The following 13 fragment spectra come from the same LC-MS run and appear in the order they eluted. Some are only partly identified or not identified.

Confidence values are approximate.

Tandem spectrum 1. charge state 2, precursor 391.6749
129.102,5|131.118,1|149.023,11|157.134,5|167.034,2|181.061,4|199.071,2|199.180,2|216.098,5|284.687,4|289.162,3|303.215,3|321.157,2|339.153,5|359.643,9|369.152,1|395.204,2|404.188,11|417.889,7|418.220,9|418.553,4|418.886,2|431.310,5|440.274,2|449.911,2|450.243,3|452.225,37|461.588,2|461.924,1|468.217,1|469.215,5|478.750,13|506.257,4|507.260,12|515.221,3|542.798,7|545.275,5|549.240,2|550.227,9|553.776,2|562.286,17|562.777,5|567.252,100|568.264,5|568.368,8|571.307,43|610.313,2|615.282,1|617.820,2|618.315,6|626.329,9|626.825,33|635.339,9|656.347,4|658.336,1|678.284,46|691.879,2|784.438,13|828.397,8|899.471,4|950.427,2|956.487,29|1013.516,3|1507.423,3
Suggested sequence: SQDGGRY, 90%
PTMs: none
What each peak is:
y3	395.204
y4	452.225
y5	567.252
b2	216.098
y2-NH3	321.157
y5-H2O	549.240
y5-NH3	550.227
y6-NH3	678.284
y6-H2O^2+	339.153
b2-NH3	199.071

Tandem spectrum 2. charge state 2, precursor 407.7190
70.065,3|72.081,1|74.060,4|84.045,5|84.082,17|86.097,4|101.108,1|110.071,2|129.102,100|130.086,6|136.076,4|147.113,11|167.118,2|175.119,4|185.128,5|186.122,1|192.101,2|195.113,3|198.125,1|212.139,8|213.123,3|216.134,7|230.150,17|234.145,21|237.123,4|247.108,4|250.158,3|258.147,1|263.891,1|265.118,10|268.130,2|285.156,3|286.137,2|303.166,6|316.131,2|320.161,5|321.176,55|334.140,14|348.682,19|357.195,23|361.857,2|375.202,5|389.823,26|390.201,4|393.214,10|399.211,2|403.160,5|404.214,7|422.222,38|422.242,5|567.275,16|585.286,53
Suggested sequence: TKYTSSK, 99%
PTMs: none
What each peak is:
y1	147.113
y2	234.145
y3	321.176
y4	422.222
y5	585.286
y6^2+	357.195
b2	230.150
b3	393.214
y1-H2O	129.102
y1-NH3	130.086
y2-H2O	216.134
y3-H2O	303.166
y4-H2O	404.214
y5-H2O	567.275
y6-NH3^2+	348.682
b2-H2O	212.139
b2-NH3	213.123
b3-H2O	375.202
a1	74.060
YT-CO internal	237.123
YT-H2O internal	247.108
YT internal	265.118
K-NH3 immonium	84.082
K immonium	101.108
Y immonium	136.076

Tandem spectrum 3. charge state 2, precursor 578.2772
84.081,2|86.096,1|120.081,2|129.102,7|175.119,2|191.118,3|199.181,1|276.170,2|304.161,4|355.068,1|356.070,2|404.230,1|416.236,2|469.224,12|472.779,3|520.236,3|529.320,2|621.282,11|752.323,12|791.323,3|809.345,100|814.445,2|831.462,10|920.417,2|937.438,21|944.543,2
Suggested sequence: AFKGMTSEER, 99%
PTMs: none
What each peak is:
y1	175.119
y2	304.161
y4	520.236
y5	621.282
y6	752.323
y7	809.345
y8	937.438
y8^2+	469.224
b4	404.230
y8-NH3	920.417
a2	191.118
FK internal	276.170
K-NH3 immonium	84.081
F immonium	120.081

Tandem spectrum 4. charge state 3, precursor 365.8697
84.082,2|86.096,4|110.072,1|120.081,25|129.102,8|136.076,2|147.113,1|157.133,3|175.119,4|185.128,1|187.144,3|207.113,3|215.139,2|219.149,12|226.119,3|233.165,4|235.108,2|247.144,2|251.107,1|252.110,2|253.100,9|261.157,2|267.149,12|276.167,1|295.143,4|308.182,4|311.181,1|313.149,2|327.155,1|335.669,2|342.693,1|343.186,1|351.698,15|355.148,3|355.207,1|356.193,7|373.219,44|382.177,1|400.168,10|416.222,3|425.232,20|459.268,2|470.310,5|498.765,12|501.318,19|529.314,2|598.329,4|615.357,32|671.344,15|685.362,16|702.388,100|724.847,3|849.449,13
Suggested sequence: VFFSNKPTR, 99%
PTMs: none
What each peak is:
y1	175.119
y2	276.167
y3	373.219
y4	501.318
y5	615.357
y5^2+	308.182
y6	702.388
y6^2+	351.698
y7	849.449
y7^2+	425.232
y8^2+	498.765
b2	247.144
y3-H2O	355.207
y3-NH3	356.193
y5-NH3	598.329
y6-NH3	685.362
y6-H2O^2+	342.693
y6-NH3^2+	343.186
y7-H2O^2+	416.222
a2	219.149
FS-CO internal	207.113
FS internal	235.108
FF-CO internal	267.149
FF internal	295.143
FFS internal	382.177
K-NH3 immonium	84.082
F immonium	120.081

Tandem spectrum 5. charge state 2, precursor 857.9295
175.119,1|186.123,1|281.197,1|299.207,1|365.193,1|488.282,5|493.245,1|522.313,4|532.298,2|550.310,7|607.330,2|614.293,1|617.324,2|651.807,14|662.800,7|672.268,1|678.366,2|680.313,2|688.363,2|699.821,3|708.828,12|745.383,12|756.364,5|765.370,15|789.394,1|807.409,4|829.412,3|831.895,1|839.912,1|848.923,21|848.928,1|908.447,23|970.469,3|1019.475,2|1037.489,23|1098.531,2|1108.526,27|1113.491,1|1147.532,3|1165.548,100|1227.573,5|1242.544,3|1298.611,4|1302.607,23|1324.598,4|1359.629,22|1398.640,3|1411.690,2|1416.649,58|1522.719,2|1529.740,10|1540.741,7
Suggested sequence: GKIGGHGAEYGAEALER, 99%
PTMs: none
What each peak is:
y1	175.119
y4	488.282
y5	617.324
y6	688.363
y7	745.383
y8	908.447
y9	1037.489
y10	1108.526
y11	1165.548
y12	1302.607
y12^2+	651.807
y13	1359.629
y13^2+	680.313
y14	1416.649
y14^2+	708.828
y15	1529.740
y15^2+	765.370
y16^2+	829.412
b2	186.123
b3	299.207
b6	550.310
b7	607.330
b8	678.366
b9	807.409
b10	970.469
b12	1098.531
b13	1227.573
b13^2+	614.293
b14	1298.611
b15	1411.690
b16	1540.741
y9-H2O	1019.475
y11-H2O	1147.532
y14-H2O	1398.640
y14-H2O^2+	699.821
y15-H2O^2+	756.364
b3-H2O	281.197
b6-H2O	532.298
b9-H2O	789.394
b16-H2O	1522.719
a6	522.313
precursor-H2O^2+	848.923
IGGH internal	365.193

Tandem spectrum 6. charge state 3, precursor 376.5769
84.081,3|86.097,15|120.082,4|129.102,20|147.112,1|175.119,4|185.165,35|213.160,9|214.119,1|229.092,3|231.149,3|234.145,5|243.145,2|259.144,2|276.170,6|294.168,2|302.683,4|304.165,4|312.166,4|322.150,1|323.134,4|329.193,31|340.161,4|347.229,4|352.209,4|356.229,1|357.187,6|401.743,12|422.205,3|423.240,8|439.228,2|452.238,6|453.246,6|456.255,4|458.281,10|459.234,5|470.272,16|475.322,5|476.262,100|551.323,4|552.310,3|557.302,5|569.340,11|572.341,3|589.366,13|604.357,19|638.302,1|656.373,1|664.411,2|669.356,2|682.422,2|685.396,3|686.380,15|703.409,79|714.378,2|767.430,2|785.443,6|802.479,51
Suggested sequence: LVLVNNKISK, 99%
PTMs: none
What each peak is:
y1	147.112
y2	234.145
y3	347.229
y4	475.322
y5	589.366
y6	703.409
y6^2+	352.209
y7	802.479
y7^2+	401.743
y8^2+	458.281
b2	213.160
y1-H2O	129.102
y5-NH3	572.341
y6-H2O	685.396
y6-NH3	686.380
a2	185.165
VN internal	214.119
NN internal	229.092
NK internal	243.145
NKI internal	356.229
NNK internal	357.187
VNNK internal	456.255
NNKI internal	470.272
K-NH3 immonium	84.081
L/I immonium	86.097

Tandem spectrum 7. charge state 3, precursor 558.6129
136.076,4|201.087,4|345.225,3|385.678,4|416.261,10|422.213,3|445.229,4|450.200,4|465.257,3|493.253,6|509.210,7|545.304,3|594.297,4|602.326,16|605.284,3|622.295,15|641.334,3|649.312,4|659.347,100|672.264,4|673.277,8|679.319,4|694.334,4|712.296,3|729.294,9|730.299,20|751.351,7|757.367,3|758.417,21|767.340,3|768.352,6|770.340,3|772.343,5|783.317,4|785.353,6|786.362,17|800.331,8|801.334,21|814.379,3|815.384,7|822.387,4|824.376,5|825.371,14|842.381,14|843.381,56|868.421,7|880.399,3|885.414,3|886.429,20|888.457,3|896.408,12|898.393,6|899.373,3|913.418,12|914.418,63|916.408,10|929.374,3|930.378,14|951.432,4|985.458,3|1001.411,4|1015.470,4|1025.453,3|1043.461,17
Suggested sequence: WGKVNSDEVGGEALGR, 90%
PTMs: none
What each peak is:
y3	345.225
y4	416.261
y5	545.304
y6	602.326
y7	659.347
y8	758.417
b8	916.408
y7-H2O	641.334
y10-NH3	985.458
b7-NH3	770.340
b7-NH3^2+	385.678
b8-NH3^2+	450.200

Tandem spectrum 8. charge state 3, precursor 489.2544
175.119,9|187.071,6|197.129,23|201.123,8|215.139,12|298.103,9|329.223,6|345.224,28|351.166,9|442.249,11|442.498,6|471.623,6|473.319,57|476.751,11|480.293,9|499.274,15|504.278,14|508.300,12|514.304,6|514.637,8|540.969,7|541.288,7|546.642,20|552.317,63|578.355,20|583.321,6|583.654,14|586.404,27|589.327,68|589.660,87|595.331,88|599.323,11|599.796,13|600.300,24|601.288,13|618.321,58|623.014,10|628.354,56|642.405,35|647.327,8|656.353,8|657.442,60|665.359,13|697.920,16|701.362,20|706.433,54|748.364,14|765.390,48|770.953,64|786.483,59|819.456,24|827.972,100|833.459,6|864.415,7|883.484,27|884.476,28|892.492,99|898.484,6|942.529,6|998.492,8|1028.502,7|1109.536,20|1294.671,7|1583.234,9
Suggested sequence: VEKMNVFNTEVR, 90%
PTMs: none
What each peak is:
y1	175.119
y4	504.278
y5	618.321
y6	765.390
y9	1109.536
b6	701.362
y5-NH3	601.288
y6-NH3	748.364
a2	201.123

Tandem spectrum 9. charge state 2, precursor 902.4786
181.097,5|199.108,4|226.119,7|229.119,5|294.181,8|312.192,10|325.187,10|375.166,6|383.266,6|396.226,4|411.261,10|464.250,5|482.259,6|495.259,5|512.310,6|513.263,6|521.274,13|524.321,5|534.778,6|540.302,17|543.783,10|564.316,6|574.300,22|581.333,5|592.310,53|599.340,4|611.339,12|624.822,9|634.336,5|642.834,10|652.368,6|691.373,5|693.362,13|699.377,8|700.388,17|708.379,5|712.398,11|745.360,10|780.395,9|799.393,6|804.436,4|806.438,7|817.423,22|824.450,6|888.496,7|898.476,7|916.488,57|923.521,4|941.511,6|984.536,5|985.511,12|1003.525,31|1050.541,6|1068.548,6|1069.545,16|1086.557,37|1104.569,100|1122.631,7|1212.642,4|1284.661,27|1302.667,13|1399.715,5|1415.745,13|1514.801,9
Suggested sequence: YTQKAPQVSTPTLVEAA, 99%
PTMs: none
What each peak is:
y7	700.388
y12	1212.642
b4	521.274
b5	592.310
b7	817.423
b8	916.488
b9	1003.525
b10	1104.569
b12	1302.667
b13	1415.745
b13^2+	708.379
b14	1514.801
b3-H2O	375.166
b5-H2O	574.300
b8-H2O	898.476
b9-H2O	985.511
b10-H2O	1086.557
b10-H2O^2+	543.783
b12-H2O	1284.661
b12-H2O^2+	642.834
b13-H2O^2+	699.377
a5	564.316
a8	888.496
TP-H2O internal	181.097
TP internal	199.108
PQ internal	226.119
VE internal	229.119
PTL-H2O internal	294.181
PTL internal	312.192
PQV internal	325.187
APQV internal	396.226
PTLV internal	411.261
PQVST internal	513.263
PTLVE internal	540.302
PTLVEA internal	611.339

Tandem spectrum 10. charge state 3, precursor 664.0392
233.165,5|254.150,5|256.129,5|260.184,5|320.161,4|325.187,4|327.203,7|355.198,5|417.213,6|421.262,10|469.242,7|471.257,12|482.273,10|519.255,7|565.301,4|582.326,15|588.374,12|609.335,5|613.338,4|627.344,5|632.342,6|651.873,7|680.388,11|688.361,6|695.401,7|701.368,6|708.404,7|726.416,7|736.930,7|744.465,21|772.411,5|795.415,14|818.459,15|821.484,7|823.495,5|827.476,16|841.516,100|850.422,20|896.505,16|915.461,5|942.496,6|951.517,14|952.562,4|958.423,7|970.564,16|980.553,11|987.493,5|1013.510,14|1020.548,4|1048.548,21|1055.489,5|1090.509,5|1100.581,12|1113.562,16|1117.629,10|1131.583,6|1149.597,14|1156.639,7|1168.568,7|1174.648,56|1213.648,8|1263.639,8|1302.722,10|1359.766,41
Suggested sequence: TPGVYIGKGFEPGVTNILK, 99%
PTMs: none
What each peak is:
y5	588.374
y7	744.465
y8	841.516
y8^2+	421.262
y9	970.564
y10	1117.629
y11	1174.648
y12^2+	651.873
y13	1359.766
y13^2+	680.388
y14^2+	736.930
y15^2+	818.459
y17^2+	896.505
b3	256.129
b4	355.198
b10	1020.548
b11	1149.597
y11-H2O	1156.639
b6-H2O	613.338
b11-H2O	1131.583
a4	327.203
PGV internal	254.150
GVY internal	320.161
PGVY internal	417.213
PGVTN internal	469.242
PGVTNI internal	582.326

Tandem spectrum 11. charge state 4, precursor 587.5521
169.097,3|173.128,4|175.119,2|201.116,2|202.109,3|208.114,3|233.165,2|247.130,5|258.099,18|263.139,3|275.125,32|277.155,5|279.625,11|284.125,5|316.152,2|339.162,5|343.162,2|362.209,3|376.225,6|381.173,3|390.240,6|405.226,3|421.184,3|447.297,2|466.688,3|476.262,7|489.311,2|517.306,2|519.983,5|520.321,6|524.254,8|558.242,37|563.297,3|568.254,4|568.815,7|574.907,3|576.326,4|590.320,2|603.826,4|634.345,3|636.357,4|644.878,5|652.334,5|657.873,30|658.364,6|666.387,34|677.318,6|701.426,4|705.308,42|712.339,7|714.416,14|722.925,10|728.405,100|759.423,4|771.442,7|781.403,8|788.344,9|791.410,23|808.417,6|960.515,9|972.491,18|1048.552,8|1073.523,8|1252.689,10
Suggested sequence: HHPADFTPAVHASLDKFLASVS, 45% or HHPADFTPAVHASLDKFIASVS, 45%
I/L variants: identical fragment masses.
What each peak is (first sequence):
y5	476.262
y7^2+	376.225
b2	275.125
b5	558.242
b5^2+	279.625
b6	705.308
b10	1073.523
y10-H2O	1048.552
b7-H2O	788.344
a2	247.130
a6	677.318
PAD internal	284.125
SLD internal	316.152
PAVH internal	405.226
HPAD internal	421.184
PAVHAS internal	563.297

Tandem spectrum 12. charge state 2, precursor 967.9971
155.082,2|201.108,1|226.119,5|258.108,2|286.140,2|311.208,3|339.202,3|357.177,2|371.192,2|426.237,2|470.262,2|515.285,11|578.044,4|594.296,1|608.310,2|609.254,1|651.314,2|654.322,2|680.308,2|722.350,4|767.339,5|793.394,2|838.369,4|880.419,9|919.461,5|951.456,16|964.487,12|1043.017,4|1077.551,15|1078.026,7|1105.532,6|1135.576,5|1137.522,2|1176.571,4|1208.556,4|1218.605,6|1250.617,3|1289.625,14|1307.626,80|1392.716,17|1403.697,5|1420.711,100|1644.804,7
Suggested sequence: VADALASAAGHLDDLPGALSA, 90%
PTMs: none
What each peak is:
y6	515.285
b3	286.140
b4	357.177
b5	470.262
b11	964.487
b14	1307.626
b14^2+	654.322
b15	1420.711
y13-H2O	1218.605
b14-H2O	1289.625
a15	1392.716
PG internal	155.082
PGA internal	226.119
ADA internal	258.108
LPGA internal	339.202
ADAL internal	371.192
PGALS internal	426.237

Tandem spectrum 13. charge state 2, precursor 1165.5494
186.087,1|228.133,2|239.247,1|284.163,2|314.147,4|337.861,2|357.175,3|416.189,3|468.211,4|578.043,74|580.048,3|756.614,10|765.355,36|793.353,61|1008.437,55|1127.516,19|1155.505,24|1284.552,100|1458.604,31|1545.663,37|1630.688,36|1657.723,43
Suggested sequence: DSGRDYVSQFESSSLGQQLNL, 90%
PTMs: none
What each peak is:
b4	416.189
b7	793.353
b9	1008.437
b10	1155.505
b11	1284.552
b13	1458.604
b14	1545.663
y2-H2O	228.133
a7	765.355
a10	1127.516
GQ internal	186.087
GQQ internal	314.147

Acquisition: This one is from Mus musculus. This study follows the proteome of the mouse mandible (dentary) through post-mortem time to see which cellular pathways persist or change after death. Dentaries from adult male mice kept at 21 °C after death were collected at 1, 3, 6, 24, 96, 168 and 720 h post-mortem, with three or four dentaries per time point, and compared by label-free spectral counting. The sample: strain: CBB6F1; material: mandible (dentary); genotype: wild type; treatment: post-mortem at 21 °C; time: 24 h post-mortem. Digestion: trypsin. Mass spectrometer used: Q Exactive.